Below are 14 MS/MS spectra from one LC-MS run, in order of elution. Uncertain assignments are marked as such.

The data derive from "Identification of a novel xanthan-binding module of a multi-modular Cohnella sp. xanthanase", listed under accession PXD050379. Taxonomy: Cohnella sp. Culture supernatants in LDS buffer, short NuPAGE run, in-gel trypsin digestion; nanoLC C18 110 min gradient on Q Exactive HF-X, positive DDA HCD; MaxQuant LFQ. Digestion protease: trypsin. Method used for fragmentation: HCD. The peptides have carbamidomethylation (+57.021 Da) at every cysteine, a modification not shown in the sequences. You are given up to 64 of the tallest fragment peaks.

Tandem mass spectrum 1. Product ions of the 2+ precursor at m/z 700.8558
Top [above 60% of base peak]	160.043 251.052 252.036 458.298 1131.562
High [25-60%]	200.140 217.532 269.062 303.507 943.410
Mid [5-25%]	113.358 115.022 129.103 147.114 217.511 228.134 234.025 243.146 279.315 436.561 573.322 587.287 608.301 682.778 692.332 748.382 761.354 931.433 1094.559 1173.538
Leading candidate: NINKDQDDPTLK
How sure: highly likely
Close rivals: none
Backbone bonds with an ion: 5 of 11 | Observed mass: 1399.697 Da | Residues the ladder does not order: N1-I2, N3-K4, D5-D7, P9-L11
Annotated peaks:
458.298 y4
200.140 a2
943.410 b8
129.103 y1-H2O
587.287 y10++
147.114 y1
931.433 y8
573.322 y5
228.134 b2
692.332 precursor-NH3++

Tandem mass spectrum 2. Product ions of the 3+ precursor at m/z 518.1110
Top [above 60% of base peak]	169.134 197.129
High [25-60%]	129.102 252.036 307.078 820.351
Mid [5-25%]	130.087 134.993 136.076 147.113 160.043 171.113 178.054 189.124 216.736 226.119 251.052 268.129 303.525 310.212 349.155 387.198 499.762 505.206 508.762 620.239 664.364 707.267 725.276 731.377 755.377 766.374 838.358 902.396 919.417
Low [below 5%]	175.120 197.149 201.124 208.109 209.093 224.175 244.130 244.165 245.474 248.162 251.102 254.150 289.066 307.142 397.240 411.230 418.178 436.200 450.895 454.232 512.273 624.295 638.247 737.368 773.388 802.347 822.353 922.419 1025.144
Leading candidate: unknown
Observed mass: 1551.311 Da

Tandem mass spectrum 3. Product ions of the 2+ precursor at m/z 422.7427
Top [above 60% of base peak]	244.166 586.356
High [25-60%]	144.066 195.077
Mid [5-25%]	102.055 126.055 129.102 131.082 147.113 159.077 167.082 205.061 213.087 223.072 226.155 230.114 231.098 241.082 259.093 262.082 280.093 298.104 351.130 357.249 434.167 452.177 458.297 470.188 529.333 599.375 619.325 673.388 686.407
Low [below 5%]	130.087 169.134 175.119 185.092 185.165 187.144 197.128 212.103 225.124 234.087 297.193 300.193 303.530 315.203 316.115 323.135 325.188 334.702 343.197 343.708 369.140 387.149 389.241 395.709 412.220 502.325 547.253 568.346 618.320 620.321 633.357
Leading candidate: SASPILEK
How sure: highly likely
Close rivals: none
Backbone bonds with an ion: 5 of 7 | Observed mass: 843.471 Da | Residues the ladder does not order: S1-A2, L6-E7
Annotated peaks:
147.113 y1
131.082 a2
159.077 b2
129.102 y1-H2O
102.055 immonium E
686.407 y6
599.375 y5
130.087 y1-NH3
300.193 y5++
334.702 y6-H2O++
389.241 y3
343.708 y6++
502.325 y4

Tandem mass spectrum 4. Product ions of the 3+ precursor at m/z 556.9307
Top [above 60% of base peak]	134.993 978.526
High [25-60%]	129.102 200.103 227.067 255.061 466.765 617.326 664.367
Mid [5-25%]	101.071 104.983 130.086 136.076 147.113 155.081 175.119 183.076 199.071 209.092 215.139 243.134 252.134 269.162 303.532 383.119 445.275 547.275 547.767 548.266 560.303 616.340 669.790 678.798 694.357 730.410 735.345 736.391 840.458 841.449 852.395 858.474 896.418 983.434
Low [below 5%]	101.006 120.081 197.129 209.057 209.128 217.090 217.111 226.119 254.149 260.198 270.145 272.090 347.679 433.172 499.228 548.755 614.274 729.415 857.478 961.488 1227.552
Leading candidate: AQIEETTSDFDREK
How sure: almost certain
Close rivals: none
Backbone bonds with an ion: 8 of 13 | Observed mass: 1667.770 Da | Residues the ladder does not order: A1-Q2, E5-T6, S8-D9, D11-E13
Annotated peaks:
129.102 y1-H2O
200.103 b2
147.113 y1
101.071 immonium Q
183.076 b2-NH3
735.345 y12++
678.798 y11++
547.275 y4
694.357 y5
130.086 y1-NH3
669.790 y11-H2O++
896.418 y7
120.081 immonium F
614.274 y10++
347.679 y5++
1227.552 y10
499.228 y8++

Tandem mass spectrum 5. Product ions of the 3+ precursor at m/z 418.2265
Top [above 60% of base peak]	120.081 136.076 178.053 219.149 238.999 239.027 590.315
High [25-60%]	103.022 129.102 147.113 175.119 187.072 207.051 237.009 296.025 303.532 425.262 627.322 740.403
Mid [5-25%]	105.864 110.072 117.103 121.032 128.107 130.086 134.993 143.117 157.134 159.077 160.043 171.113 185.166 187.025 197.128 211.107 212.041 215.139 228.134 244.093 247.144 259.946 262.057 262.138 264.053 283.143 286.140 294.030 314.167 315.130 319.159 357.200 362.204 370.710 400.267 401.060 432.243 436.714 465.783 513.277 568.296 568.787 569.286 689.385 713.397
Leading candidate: VQDAVLSDHLR
How sure: almost certain
Close rivals: none
Backbone bonds with an ion: 5 of 10 | Observed mass: 1251.658 Da | Residues the ladder does not order: V1-Q2, D3-V5, S7-D8, H9-L10
Annotated peaks:
740.403 y6
627.322 y5
175.119 y1
425.262 y3
110.072 immonium H
211.107 b2-NH3
370.710 y6++
513.277 b5
262.138 y4-NH3++
568.296 y10-H2O++
314.167 y5++
228.134 b2
569.286 y10-NH3++ isotope
568.787 y10-NH3++

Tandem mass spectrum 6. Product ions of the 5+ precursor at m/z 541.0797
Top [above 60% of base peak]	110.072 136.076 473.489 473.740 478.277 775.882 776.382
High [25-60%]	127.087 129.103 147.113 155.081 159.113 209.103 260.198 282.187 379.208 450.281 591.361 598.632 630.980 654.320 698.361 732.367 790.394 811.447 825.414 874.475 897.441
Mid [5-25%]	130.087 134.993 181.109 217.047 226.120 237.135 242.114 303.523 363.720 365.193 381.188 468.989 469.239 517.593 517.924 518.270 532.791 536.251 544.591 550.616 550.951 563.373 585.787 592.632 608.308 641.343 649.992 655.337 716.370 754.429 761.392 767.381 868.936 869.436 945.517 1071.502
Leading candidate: LGAHVIYGPGSVSGVHVSGHGSQEELK
How sure: almost certain
Close rivals: none
Backbone bonds with an ion: 16 of 26 | Observed mass: 2700.362 Da | Residues the ladder does not order: L1-H4, G14-V15, S18-H20, G21-E25
Annotated peaks:
136.076 immonium Y
776.382 y15++ isotope
775.882 y15++
110.072 immonium H
478.277 b5
591.361 b6
209.103 internal AH
630.980 y19+++
811.447 b8
598.632 y18+++
155.081 internal GP
897.441 y18++
127.087 internal GP-CO
260.198 y2
654.320 y12++
129.103 y1-H2O
732.367 y14++
147.113 y1
450.281 a5
379.208 b4
790.394 y7
825.414 y16++
517.924 y15+++ isotope
1071.502 y10
754.429 b7
869.436 y17++ isotope
517.593 y15+++
365.193 internal GAHV
585.787 y11++
550.951 y16+++ isotope
649.992 y20+++
242.114 internal PGS
130.087 y1-NH3
381.188 internal SGVH
868.936 y17++
181.109 internal AH-CO
550.616 y16+++
536.251 y10++
237.135 internal HV

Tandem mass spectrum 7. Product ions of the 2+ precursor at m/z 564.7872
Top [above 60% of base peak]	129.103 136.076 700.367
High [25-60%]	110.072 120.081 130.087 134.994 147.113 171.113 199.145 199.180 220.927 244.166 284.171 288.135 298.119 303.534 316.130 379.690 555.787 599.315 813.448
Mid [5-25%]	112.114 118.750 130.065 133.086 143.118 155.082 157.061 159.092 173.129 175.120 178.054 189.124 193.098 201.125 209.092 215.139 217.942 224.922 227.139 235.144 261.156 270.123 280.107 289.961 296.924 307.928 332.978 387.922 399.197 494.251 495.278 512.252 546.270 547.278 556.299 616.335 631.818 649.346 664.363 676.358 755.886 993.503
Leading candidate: EWLTTVDHK
How sure: highly likely
Close rivals: none
Backbone bonds with an ion: 6 of 8 | Observed mass: 1127.560 Da | Residues the ladder does not order: E1-W2, T5-V6
Annotated peaks:
129.103 y1-H2O
700.367 y6
147.113 y1
813.448 y7
284.171 y2
599.315 y5
130.087 y1-NH3
316.130 b2
288.135 a2
110.072 immonium H
555.787 precursor-H2O++
298.119 b2-H2O
512.252 b4-H2O
399.197 y3
159.092 immonium W

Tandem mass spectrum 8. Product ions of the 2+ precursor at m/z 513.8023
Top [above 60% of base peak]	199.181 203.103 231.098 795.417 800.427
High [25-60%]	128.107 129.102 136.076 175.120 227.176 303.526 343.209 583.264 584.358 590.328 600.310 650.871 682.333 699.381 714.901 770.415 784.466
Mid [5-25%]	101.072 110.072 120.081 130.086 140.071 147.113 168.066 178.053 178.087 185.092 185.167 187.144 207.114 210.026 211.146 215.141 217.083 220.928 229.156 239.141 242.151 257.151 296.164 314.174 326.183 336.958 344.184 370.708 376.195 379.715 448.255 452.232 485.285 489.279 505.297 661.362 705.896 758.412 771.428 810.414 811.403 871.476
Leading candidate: LLTDAGIPAR
How sure: highly likely
Close rivals: none
Backbone bonds with an ion: 5 of 9 | Observed mass: 1025.590 Da | Residues the ladder does not order: A5-I7, P8-A9
Annotated peaks:
800.427 y8
199.181 a2
343.209 y3
584.358 y6
227.176 b2
175.120 y1
699.381 y7
242.151 internal AGI
326.183 y3-NH3
448.255 y9-H2O++
Another precursor seems to contribute: TELVMNYR [z=2] - b2 231.098, b3 344.184, y4 583.264, y5 682.333, y6 795.417

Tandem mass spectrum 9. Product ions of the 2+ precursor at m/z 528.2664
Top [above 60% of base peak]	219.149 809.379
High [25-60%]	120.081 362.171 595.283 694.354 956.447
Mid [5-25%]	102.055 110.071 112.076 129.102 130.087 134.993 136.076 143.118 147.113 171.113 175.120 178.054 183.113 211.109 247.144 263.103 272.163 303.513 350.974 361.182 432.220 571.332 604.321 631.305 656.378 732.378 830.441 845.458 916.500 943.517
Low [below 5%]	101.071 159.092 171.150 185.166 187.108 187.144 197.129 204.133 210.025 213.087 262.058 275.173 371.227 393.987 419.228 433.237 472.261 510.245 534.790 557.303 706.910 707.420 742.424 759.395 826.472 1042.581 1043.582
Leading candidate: VFDVYAGER
How sure: highly likely
Close rivals: none
Backbone bonds with an ion: 7 of 8 | Observed mass: 1054.518 Da | Residues the ladder does not order: G7-E8
Annotated peaks:
809.379 y7
219.149 a2
120.081 immonium F
595.283 y5
362.171 b3
694.354 y6
956.447 y8
247.144 b2
432.220 y4
175.120 y1
136.076 immonium Y
361.182 y3
263.103 internal FD
102.055 immonium E

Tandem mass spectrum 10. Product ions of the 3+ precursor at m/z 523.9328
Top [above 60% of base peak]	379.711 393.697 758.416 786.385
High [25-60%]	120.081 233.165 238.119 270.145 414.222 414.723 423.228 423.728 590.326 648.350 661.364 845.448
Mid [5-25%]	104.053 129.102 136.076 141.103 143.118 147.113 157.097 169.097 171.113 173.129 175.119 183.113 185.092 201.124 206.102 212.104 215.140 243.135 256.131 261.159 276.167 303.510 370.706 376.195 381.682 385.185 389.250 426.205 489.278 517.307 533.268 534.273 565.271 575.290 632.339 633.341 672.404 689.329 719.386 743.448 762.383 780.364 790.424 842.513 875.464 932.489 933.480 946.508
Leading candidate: AHGDLATNAAMQLTR
How sure: highly likely
Close rivals: none
Backbone bonds with an ion: 8 of 14 | Observed mass: 1568.777 Da | Residues the ladder does not order: A1-A6, T7-N8
Annotated peaks:
648.350 y5
517.307 y4
719.386 y6
175.119 y1
565.271 b6
689.329 b14-H2O++
389.250 y3
104.053 immonium M
426.205 b9++
780.364 b8
790.424 y7
276.167 y2
381.682 b8-H2O++
Another precursor seems to contribute: LSSPATLNSR [z=2] - b2 201.124, y3 376.195, y4 489.278, y5 590.326, y6 661.364, y7 758.416, y8 845.448

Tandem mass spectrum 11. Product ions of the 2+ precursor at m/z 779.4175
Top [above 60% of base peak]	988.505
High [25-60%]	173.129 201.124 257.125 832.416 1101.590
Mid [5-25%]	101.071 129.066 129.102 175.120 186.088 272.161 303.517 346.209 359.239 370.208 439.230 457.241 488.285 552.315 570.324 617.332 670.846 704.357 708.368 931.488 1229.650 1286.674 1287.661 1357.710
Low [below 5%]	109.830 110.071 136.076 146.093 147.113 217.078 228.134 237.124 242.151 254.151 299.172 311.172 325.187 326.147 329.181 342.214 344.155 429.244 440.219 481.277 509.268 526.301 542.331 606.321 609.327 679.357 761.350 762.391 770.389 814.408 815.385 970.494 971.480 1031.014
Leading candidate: SIAGQLGVQSEEAIR
How sure: almost certain
Close rivals: none
Backbone bonds with an ion: 12 of 14 | Observed mass: 1556.820 Da | Residues the ladder does not order: S1-I2, A13-I14
Annotated peaks:
988.505 y9
1101.590 y10
832.416 y7
173.129 a2
257.125 internal AGQ
201.124 b2
704.357 y6
931.488 y8
1286.674 y12
175.120 y1
1357.710 y13
272.161 b3
439.230 b5-H2O
457.241 b5
186.088 internal GQ
370.208 internal IAGQ
552.315 b6-H2O
101.071 immonium Q
488.285 y4
359.239 y3
570.324 b6
1229.650 y11
617.332 y5
129.066 internal AG
670.846 y13-NH3++
814.408 y7-H2O
311.172 b4-H2O
440.219 b5-NH3
815.385 y7-NH3
329.181 b4
254.151 b3-H2O
606.321 y11-H2O++
542.331 a6
679.357 y13++
299.172 internal GQL
242.151 internal QL
429.244 a5
342.214 y3-NH3
971.480 y9-NH3
228.134 internal VQ
970.494 y9-H2O

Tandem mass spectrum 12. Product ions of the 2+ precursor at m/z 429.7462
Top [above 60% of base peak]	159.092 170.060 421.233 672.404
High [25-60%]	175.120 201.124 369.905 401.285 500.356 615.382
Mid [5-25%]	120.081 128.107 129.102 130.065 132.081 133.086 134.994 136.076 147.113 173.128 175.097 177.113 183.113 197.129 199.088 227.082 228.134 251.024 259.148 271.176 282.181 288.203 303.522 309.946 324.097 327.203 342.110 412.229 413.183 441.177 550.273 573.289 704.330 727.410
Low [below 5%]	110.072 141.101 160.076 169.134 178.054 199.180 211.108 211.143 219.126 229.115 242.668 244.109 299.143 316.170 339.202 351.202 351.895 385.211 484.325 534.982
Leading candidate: WGDVILR
How sure: almost certain
Close rivals: none
Backbone bonds with an ion: 6 of 6 | Observed mass: 857.478 Da | Residues the ladder does not order: none
Annotated peaks:
672.404 y6
159.092 immonium W
421.233 precursor-NH3++
500.356 y4
615.382 y5
175.120 y1
401.285 y3
288.203 y2
271.176 y2-NH3
385.211 internal GDVI
244.109 b2

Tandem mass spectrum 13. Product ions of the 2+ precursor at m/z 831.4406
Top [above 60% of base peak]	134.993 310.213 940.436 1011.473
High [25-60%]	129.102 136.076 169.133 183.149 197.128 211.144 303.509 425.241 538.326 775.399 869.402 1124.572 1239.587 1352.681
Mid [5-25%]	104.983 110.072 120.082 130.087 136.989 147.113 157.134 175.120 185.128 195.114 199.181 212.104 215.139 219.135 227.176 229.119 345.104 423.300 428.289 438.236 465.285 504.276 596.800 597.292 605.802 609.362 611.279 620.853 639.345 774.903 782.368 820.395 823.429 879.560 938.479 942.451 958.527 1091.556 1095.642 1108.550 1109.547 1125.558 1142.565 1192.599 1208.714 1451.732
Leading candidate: IPVIDLAASYDELSR
How sure: almost certain
Close rivals: none
Backbone bonds with an ion: 11 of 14 | Observed mass: 1660.867 Da | Residues the ladder does not order: Y10-D11, E12-S14
Annotated peaks:
310.213 b3
1011.473 y9
940.436 y8
211.144 b2
1239.587 y11
197.128 internal PV
1352.681 y12
869.402 y7
538.326 b5
775.399 y14++ isotope
425.241 internal PVID
169.133 internal PV-CO
1124.572 y10
183.149 a2
136.076 immonium Y
157.134 internal LA-CO
185.128 internal LA
1451.732 y13
774.903 y14++
782.368 y6
175.120 y1
609.362 internal PVIDLA
504.276 y4
423.300 b4
229.119 internal ID

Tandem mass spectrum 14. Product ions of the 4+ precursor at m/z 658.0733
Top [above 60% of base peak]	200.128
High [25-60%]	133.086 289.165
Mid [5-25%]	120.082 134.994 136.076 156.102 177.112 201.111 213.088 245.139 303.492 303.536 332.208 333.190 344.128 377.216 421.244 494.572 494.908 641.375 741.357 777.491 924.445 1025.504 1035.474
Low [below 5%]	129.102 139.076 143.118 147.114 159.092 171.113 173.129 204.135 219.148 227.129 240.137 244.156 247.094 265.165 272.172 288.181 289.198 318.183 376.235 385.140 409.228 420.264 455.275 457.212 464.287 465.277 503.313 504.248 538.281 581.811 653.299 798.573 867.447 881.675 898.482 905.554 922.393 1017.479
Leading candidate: EKEEWGYLIPDMITGTLDEHPR
How sure: highly likely
Close rivals: none
Backbone bonds with an ion: 10 of 21 | Observed mass: 2628.264 Da | Residues the ladder does not order: E1-Y7, P10-I13, T16-L17, P21-R22
Annotated peaks:
741.357 y13++
1025.504 y9
136.076 immonium Y
924.445 y8
1035.474 b8
494.908 y13+++ isotope
494.572 y13+++
272.172 y2
922.393 b7
653.299 y5
1017.479 b8-H2O
409.228 y3
159.092 immonium W
240.137 b2-H2O
867.447 y7
538.281 y4
504.248 y9-H2O++